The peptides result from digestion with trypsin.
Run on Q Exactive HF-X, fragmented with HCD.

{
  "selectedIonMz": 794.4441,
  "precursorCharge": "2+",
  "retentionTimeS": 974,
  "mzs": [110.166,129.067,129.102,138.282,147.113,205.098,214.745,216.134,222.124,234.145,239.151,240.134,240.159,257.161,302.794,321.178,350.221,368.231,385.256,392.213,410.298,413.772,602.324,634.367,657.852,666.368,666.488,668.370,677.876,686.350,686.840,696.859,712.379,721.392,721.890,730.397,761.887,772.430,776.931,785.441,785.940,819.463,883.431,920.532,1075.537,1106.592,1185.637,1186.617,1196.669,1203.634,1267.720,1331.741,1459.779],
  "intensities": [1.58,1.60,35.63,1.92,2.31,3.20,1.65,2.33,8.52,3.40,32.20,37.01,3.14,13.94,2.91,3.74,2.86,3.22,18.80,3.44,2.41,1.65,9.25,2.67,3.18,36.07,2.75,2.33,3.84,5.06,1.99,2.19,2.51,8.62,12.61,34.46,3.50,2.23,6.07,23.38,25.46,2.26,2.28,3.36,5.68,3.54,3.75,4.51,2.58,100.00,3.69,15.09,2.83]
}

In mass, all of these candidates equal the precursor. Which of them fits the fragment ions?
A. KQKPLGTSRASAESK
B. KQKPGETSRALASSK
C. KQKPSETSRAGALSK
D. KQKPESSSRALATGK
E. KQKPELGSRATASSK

Option: B; peptide: KQKPGETSRALASSK.

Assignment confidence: 0.99
Identified fragments: y1-H2O (129.10); y1 (147.11); y2-H2O (216.13); y2 (234.15); b2-H2O (239.15); b2-NH3 (240.13); b2 (257.16); y3 (321.18); b3-NH3 (368.23); b3 (385.26); y4 (392.21); y12 2+ (602.32); b12 2+ (634.37); y13-NH3 2+ (657.85); y13 2+ (666.37); b6 (668.37); b13 2+ (677.88); b14-H2O 2+ (712.38); b14 2+ (721.39); y14-NH3 2+ (721.89); y14 2+ (730.40); parent-H2O 2+ (785.44); parent-NH3 2+ (785.94); y8 (819.46); y9 (920.53); y11 (1106.59); y12-H2O (1185.64); y12-NH3 (1186.62); b11 (1196.67); y12 (1203.63); b12 (1267.72); y13 (1331.74); y14 (1459.78)